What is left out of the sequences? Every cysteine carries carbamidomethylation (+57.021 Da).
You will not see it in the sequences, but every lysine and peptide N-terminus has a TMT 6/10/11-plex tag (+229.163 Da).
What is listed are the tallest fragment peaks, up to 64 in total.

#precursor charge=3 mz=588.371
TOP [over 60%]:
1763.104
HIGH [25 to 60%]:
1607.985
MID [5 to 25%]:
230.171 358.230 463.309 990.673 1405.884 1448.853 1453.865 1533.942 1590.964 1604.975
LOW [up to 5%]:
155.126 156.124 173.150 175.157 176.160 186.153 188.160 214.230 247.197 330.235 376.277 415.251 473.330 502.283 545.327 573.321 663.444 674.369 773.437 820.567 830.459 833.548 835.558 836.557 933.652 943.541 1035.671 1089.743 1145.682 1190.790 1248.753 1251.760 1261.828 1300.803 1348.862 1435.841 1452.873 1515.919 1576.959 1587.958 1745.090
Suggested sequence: QGSATVGLKSK
Confidence: confident
Elemental formula: C69[13C]12H142N17[15N]3O22; Matched intensity: 58%; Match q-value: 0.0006; Species: Homo sapiens; Order not shown by the fragments: none
Marked peaks: y_1+ (376.277) | y_2+ (463.309) | y_3+ (820.567) | y_4+ (933.652) | y_5+ (990.673) | y_6+ (1089.743) | y_7+ (1190.790) | y_8+ (1261.828) | y_9+ (1348.862) | y_10+ (1405.884) | b_1+ (358.230) | b_2+ (415.251) | b_3+ (502.283) | b_4+ (573.321) | b_5+ (674.369) | b_6+ (773.437) | b_7+ (830.459) | b_8+ (943.541) | b_9+ (1300.803) | a_1+ (330.235) | a_4+ (545.327) | parent+ (1763.104) | whole tag (230.171)

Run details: The analysed material came from Homo sapiens. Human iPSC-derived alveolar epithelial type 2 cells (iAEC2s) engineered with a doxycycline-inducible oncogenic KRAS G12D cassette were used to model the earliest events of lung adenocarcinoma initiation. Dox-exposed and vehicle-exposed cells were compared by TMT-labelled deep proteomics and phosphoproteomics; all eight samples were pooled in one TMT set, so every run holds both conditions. Conditions of this sample: strain: iPSC line with NKX2-1 GFP and SFTPC tdTomato reporters; material: iPSC-derived alveolar epithelial type 2 cells; genotype: doxycycline-inducible KRAS G12D in AAVS1; extract: whole proteome; tmt mix: doxycycline vs vehicle. Proteolytic enzyme: trypsin. Instrument used: Q Exactive HF-X. Fragment m/z values are singly charged equivalents where a charge could be assigned, and as recorded otherwise.